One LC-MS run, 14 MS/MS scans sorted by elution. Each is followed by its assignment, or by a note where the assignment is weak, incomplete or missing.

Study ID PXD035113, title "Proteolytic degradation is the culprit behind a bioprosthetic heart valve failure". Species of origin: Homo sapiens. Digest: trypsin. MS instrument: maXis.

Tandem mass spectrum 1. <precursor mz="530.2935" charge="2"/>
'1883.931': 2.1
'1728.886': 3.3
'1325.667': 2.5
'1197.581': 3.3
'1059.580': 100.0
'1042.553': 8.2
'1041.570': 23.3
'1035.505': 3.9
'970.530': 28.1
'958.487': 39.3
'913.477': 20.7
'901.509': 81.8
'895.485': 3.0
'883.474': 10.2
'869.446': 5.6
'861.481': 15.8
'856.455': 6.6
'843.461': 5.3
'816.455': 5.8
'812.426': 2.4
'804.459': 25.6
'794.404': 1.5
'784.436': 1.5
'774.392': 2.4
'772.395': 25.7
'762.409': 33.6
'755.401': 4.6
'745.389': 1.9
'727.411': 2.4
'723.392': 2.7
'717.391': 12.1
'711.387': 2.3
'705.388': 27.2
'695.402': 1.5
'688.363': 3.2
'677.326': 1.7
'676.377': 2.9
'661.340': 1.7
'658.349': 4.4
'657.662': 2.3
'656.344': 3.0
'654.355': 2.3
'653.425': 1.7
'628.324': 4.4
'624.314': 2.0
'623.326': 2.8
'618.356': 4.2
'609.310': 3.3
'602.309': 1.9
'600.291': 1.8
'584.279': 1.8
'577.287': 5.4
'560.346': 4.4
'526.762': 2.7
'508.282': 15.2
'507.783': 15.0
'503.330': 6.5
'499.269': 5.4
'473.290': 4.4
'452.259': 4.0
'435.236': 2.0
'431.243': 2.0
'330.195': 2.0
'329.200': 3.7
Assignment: (cam)-TPVSDRVTK
Posterior probability: 0.65
Lower-ranked matches: other (prob. 0.35)
Identified fragments: y4 503.33; y5 618.36; PVSDRV internal 654.36; y6-NH3 688.36; y6 705.39; a7 784.44; y7 804.46; b7 812.43; y8 901.51; b8 913.48; p 1059.58

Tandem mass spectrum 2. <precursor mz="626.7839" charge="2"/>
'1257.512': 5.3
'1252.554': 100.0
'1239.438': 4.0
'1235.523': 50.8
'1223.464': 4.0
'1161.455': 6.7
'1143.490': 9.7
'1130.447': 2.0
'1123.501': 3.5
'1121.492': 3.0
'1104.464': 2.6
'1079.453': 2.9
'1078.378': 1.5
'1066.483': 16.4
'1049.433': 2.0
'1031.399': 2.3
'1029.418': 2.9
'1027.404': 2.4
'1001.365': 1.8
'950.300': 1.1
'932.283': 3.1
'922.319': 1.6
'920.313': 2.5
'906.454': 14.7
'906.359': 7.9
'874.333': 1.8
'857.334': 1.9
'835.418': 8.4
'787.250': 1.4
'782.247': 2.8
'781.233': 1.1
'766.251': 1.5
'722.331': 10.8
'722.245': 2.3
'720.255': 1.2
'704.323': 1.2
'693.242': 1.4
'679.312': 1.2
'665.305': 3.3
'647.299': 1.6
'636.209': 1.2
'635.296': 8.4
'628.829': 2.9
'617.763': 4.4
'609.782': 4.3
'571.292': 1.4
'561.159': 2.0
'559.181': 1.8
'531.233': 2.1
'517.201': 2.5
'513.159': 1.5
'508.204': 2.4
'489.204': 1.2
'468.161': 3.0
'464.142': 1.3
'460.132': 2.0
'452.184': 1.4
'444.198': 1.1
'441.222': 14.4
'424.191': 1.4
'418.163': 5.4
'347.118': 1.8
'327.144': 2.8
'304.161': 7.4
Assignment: WC(cam)ALSH(cam)HER
Posterior probability: 0.75
Lower-ranked matches: other (prob. 0.25)
Identified fragments: y2 304.16; b2 347.12; y3-NH3 424.19; y3 441.22; b4 531.23; y4 635.30; y5-H2O 704.32; y5 722.33; y6 835.42; y7 906.45; y8 1066.48; p 1252.55

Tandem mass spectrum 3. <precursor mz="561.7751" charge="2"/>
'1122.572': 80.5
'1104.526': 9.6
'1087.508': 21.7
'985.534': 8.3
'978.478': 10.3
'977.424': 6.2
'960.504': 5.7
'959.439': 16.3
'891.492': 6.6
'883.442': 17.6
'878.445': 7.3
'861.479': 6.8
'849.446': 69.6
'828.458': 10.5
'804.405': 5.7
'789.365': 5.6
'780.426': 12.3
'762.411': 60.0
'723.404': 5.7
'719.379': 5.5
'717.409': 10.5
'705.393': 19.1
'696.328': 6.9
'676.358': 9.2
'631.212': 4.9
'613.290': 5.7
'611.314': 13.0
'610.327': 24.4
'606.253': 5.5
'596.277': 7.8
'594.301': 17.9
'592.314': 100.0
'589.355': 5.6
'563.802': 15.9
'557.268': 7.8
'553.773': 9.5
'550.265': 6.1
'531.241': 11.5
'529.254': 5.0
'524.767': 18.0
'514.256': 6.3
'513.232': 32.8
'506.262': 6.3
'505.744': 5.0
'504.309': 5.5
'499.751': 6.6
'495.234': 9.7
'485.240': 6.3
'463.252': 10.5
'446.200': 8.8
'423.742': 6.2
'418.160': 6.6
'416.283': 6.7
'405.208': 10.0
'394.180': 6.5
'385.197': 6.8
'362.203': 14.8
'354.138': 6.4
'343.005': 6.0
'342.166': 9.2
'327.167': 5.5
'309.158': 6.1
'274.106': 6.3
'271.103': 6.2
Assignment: no peptide assigned

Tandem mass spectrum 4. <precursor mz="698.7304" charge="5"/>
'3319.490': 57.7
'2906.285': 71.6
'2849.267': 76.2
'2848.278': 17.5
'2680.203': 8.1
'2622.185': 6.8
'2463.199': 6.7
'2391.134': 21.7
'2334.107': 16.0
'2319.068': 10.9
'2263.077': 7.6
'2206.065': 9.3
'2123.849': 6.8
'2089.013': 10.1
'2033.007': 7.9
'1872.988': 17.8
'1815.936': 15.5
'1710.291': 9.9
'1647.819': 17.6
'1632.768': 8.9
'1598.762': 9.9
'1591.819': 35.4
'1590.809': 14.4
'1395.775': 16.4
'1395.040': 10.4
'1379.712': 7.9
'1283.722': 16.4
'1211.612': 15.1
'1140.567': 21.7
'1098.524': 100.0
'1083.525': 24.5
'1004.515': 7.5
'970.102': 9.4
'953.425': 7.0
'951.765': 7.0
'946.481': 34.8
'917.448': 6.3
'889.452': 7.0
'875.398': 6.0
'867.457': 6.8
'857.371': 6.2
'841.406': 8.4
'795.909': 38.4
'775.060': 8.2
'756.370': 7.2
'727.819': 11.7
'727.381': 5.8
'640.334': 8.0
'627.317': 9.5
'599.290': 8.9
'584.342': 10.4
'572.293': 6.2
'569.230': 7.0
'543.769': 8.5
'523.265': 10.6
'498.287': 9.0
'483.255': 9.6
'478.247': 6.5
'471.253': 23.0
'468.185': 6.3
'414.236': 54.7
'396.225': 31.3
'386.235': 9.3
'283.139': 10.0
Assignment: AVGDKLPE(cam)C(cam)EADDGC(cam)PKPPEIAHGYVEHSVR
Posterior probability: 0.25
Lower-ranked matches: other (prob. 0.75)
Identified fragments: GDKL internal 414.24; b5 471.25; y4 498.29; b6 584.34; y5 627.32; y14++ 795.91; b8 867.46; y7 889.45; y8 946.48; y9 1083.53; y14 1590.81; y16 1815.94; y18 2033.01; y20 2263.08; b21-NH3 2319.07; y21 2334.11; y25 2906.29; y29 3319.49

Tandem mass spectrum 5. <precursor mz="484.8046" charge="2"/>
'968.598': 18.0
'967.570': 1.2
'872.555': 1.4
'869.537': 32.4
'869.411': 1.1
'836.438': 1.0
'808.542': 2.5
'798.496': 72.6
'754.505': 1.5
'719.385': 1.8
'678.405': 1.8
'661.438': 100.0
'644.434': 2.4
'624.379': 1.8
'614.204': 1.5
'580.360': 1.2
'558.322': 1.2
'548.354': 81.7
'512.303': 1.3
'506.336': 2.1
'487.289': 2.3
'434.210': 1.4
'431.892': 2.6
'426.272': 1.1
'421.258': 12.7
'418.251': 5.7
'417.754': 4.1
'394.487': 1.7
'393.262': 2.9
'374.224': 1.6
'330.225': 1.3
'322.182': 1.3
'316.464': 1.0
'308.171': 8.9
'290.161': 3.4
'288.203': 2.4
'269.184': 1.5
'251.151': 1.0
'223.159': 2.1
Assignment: VAHLLFLR
Posterior probability: 0.99
Identified fragments: HL internal 251.15; y2 288.20; b3-H2O 290.16; b3 308.17; a4 393.26; b4 421.26; y4 548.35; y5 661.44; y6 798.50; y7 869.54; p 968.60

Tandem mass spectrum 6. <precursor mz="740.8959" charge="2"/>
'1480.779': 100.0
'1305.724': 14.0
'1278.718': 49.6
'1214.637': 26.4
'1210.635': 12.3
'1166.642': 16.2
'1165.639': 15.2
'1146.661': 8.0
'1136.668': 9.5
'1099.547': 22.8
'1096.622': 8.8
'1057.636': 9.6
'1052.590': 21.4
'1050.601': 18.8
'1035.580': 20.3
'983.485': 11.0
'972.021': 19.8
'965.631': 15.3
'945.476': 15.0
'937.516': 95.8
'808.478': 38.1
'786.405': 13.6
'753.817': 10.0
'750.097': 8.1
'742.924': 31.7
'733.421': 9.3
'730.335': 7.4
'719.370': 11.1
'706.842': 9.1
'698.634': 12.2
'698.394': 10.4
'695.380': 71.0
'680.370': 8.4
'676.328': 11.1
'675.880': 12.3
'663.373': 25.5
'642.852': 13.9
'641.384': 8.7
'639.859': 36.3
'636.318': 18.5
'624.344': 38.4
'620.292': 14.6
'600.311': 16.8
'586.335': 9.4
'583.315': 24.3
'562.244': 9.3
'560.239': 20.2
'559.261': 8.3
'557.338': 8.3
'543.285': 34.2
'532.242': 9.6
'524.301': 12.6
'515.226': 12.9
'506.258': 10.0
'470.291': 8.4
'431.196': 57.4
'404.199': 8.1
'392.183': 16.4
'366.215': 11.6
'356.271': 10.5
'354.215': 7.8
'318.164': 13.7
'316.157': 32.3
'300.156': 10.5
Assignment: not identified

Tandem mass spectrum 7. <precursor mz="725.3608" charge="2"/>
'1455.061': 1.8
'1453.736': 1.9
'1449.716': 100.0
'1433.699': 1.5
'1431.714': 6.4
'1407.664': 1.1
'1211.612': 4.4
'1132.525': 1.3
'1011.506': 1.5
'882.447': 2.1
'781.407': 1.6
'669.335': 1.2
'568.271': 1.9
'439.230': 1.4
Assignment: no reliable match

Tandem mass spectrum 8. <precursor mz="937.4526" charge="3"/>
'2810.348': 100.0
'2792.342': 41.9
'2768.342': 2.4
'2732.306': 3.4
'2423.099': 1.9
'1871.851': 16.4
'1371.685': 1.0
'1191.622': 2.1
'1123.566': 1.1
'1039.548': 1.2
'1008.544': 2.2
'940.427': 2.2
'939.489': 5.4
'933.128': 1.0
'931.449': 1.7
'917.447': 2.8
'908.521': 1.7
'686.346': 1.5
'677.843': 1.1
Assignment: LVRPEVDVM(ox)C(cam)TAFH(ox)DNEETFLKK
Posterior probability: 0.30
Lower-ranked matches: other (prob. 0.70)
Identified fragments: b8 908.52; p-H2O+++ 931.45; y8 1008.54; y9 1123.57; b20 2423.10; p 2810.35

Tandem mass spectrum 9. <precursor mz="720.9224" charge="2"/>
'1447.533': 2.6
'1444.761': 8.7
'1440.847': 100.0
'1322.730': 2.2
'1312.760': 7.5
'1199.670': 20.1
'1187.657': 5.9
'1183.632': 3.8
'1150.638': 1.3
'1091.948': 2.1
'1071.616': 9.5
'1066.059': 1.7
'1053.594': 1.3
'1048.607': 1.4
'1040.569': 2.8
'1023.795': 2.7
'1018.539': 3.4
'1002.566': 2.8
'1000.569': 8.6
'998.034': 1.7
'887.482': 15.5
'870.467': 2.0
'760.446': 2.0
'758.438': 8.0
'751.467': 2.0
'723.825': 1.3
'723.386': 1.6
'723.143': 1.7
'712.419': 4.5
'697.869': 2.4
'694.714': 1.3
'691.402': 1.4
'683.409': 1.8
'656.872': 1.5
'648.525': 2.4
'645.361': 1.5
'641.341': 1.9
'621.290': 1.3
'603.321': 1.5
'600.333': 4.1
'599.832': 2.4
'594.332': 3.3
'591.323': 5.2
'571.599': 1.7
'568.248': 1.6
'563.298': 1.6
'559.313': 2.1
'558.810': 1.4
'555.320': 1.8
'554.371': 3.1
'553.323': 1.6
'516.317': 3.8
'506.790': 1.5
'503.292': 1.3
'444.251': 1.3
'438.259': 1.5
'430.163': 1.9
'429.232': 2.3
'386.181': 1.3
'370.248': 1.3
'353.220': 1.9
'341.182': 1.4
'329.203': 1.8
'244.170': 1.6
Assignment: KIQAIELEDLLR
Posterior probability: 0.99
Identified fragments: b3-NH3 353.22; b3 370.25; y7++ 444.25; y4 516.32; b5 554.37; y10-H2O++ 591.32; y10++ 600.33; y5 645.36; y11++ 656.87; b6 683.41; p-NH3++ 712.42; y6 758.44; y7-NH3 870.47; y7 887.48; y8 1000.57; b9 1040.57; y9-H2O 1053.59; y9 1071.62; y10 1199.67; y11 1312.76; p 1440.85

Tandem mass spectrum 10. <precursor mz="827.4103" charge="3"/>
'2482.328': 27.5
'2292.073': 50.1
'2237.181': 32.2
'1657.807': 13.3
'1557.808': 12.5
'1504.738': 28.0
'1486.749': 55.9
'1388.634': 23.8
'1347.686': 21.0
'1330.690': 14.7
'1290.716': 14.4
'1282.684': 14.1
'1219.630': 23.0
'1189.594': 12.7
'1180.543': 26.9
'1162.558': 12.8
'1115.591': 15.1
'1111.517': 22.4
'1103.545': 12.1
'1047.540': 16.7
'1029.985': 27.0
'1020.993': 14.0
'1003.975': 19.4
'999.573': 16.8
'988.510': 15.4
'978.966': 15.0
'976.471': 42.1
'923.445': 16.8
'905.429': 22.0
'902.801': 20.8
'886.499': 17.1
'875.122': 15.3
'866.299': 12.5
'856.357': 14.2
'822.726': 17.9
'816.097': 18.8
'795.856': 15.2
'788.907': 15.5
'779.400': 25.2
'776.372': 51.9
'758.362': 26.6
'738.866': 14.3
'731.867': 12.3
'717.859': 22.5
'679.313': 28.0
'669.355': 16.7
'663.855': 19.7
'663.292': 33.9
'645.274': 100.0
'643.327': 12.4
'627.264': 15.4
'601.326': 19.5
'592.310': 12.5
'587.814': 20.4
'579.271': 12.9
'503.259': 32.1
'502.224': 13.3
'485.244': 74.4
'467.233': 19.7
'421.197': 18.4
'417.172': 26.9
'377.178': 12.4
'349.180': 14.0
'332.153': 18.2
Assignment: EVGTPHGIILDS(-h2o)VDAAFIC(cam)PGSSR
Posterior probability: 0.15
Lower-ranked matches: EVGTPHGIILD(-h2o)SVDAAFIC(cam)PGSSR (prob. 0.10); other (prob. 0.75)
The doubt is over which residue is modified.
Identified fragments (best match): y6++ 332.15; y3 349.18; y5-H2O 485.24; y5 503.26; b12-H2O++ 592.31; b12++ 601.33; y6-H2O 645.27; y6 663.29; y7-H2O 758.36; y7 776.37; b16++ 779.40; y8-H2O 905.43; y8 923.45; y9-H2O 976.47; b10-H2O 999.57; y20++ 1047.54; y11 1180.54; b13-H2O 1282.68; b15 1486.75; b16 1557.81

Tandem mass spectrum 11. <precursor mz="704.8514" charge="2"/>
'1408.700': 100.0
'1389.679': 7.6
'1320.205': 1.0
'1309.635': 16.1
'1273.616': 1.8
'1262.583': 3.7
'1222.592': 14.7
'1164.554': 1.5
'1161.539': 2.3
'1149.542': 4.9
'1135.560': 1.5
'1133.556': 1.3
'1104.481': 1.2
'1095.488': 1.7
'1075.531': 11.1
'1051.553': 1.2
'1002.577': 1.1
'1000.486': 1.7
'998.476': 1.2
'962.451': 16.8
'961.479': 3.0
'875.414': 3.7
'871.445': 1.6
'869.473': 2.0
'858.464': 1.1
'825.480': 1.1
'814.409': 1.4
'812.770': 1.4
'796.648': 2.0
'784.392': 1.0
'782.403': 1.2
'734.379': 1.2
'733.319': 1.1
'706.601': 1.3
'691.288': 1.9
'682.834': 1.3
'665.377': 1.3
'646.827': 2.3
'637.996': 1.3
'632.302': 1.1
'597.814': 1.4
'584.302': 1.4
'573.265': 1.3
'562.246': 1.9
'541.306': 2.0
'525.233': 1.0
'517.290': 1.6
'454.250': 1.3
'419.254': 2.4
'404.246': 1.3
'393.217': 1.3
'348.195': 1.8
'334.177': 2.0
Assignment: VSFLSALEEYTK with a sodium ion in place of a proton (+21.982 Da) (unlocalised)
Posterior probability: 0.90
Identified fragments: b3 334.18; y3-H2O 393.22; y4 562.25; y5 691.29; y7 875.41; y8 962.45; b9 998.48; y9 1075.53; b10 1161.54; y10 1222.59; b11 1262.58; y11 1309.64; p 1408.70

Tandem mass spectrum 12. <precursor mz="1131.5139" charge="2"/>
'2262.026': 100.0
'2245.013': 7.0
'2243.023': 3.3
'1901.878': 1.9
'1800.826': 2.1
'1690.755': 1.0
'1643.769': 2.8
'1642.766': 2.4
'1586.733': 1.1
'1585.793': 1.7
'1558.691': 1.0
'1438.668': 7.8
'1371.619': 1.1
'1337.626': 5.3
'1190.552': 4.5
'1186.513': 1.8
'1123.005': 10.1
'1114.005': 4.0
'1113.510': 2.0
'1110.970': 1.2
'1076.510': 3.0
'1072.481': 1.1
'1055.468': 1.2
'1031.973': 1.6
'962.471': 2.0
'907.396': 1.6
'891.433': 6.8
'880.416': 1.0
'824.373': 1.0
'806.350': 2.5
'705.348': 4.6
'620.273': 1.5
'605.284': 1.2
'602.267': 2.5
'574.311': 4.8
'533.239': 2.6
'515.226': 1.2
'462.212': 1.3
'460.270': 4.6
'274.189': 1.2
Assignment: LSC(cam)ATSGFTFSAFYMEWVR selected as M+2
Posterior probability: 0.90
Identified fragments: y2 274.19; y3 460.27; b5-H2O 515.23; b5 533.24; b6-H2O 602.27; b6 620.27; b8-H2O 806.35; b8 824.37; b9-H2O 907.40; b10 1072.48

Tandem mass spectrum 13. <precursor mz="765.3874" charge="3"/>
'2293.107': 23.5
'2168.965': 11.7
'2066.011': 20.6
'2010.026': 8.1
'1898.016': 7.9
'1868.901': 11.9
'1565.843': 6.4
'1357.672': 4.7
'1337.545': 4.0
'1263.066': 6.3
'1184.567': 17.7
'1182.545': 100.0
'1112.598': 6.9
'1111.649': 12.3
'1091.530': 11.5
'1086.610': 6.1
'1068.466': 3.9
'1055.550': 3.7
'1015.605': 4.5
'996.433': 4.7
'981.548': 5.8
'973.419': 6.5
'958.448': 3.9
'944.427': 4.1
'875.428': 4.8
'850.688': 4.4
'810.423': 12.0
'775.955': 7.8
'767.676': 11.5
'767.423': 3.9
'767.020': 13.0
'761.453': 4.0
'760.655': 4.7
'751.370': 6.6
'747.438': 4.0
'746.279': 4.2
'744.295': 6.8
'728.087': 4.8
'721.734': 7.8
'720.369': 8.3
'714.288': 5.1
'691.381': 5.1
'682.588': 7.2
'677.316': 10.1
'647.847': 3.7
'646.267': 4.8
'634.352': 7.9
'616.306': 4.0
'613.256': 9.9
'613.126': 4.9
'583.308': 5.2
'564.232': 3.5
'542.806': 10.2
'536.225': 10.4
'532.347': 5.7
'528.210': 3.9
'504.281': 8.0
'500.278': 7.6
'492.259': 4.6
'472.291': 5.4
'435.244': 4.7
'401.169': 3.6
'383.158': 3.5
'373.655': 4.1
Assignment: LDGN(deam)YLKPPIPLDLMMC(cam)FR
Posterior probability: 0.80
Lower-ranked matches: other (prob. 0.20)
Identified fragments: b4-H2O 383.16; b4 401.17; b5 564.23; y4 613.26; b6 677.32; y5 744.30; b14-NH3++ 767.42; y8-NH3 1068.47; b10 1112.60; y9 1182.55; y17 2066.01

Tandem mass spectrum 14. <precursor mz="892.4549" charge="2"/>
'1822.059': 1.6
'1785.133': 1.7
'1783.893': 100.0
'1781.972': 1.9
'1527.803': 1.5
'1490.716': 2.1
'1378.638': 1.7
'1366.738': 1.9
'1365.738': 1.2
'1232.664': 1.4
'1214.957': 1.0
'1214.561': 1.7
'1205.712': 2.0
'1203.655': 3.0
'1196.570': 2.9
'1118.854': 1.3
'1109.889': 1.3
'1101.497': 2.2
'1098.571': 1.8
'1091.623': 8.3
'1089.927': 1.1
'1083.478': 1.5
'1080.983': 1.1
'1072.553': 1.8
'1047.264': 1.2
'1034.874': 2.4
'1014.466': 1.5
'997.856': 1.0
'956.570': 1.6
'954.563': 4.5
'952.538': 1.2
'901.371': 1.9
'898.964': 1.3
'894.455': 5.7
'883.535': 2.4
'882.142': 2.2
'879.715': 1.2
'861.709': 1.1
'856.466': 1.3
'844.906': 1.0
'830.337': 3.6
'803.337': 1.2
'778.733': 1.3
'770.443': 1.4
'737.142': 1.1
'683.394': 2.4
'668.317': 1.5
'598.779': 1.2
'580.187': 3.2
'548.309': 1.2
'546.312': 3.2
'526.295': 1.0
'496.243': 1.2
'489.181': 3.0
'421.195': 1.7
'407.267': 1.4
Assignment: C(pyrocam)IYC(cam)IHALSLYLFK
Posterior probability: 0.40
Lower-ranked matches: other (prob. 0.60)
Identified fragments: y3 407.27; y9++ 546.31; b4 580.19; b10-H2O++ 598.78; y6 770.44; b6 830.34; y7 883.54; b7 901.37; y8 954.56; b8 1014.47; b9-H2O 1083.48; y9 1091.62; b9 1101.50; b10-H2O 1196.57; b10 1214.56; b12 1490.72; y12 1527.80; p 1783.89